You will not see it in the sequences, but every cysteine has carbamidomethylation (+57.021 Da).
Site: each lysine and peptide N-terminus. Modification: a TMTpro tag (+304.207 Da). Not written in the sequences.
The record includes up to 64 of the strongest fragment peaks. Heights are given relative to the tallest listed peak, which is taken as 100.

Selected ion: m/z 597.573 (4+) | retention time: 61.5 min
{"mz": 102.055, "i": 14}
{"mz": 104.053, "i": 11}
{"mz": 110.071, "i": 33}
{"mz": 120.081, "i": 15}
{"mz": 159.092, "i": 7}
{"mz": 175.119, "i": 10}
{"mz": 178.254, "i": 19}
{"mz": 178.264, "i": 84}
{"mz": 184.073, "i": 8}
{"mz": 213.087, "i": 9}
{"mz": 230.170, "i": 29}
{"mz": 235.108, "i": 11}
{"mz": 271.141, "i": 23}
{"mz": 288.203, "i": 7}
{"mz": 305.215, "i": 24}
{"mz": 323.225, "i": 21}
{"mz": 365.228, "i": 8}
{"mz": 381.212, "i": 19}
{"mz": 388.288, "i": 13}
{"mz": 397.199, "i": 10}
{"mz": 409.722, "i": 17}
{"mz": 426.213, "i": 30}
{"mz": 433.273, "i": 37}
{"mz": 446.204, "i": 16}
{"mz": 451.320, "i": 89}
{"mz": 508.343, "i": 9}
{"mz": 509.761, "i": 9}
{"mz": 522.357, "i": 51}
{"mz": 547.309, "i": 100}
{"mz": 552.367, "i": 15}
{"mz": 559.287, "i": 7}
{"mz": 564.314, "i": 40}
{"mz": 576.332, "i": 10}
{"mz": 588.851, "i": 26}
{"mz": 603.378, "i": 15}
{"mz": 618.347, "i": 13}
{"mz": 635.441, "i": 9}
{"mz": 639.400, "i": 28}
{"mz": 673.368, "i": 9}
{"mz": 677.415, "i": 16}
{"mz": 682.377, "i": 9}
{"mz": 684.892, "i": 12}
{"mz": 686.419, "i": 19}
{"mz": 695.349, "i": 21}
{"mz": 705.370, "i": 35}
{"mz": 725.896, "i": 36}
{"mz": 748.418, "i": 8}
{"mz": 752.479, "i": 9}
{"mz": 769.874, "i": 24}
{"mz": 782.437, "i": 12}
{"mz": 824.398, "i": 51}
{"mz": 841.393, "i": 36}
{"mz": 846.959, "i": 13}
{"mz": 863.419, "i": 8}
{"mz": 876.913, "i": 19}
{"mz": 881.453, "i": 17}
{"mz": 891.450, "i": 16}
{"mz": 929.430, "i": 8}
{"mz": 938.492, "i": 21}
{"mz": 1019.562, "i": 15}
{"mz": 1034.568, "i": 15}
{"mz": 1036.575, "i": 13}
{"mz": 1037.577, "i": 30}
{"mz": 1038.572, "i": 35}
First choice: QMMELSQEERDALAK
Confidence: probable, 90%
Calculated mass: 2386.2482 Da | Share of listed intensity explained: 35% | Measured neutral mass: 2386.263 Da
Peak labels:
- immonium E, 102.055
- immonium M, 104.053
- cleaved tag, 305.215
- b1, 433.273
- y1, 451.320
- y2, 522.357
- b2, 564.314
- y8++, 618.347
- y3, 635.441
- y9-H2O++, 673.368
- y9++, 682.377
- b3, 695.349
- y10++, 725.896
- y11++, 782.437
- b4, 824.398
- b11++, 841.393
- y12++, 846.959
- b12++, 876.913

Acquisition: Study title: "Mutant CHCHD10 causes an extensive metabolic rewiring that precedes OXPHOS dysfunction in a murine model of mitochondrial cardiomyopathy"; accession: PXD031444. The analysed material came from Mus musculus. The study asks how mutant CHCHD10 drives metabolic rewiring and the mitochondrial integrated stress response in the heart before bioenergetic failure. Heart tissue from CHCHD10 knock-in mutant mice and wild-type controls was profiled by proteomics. Sample conditions: material: heart. Proteins were cut into peptides with trypsin. Instrument: Orbitrap Fusion Lumos (fragmentation by HCD).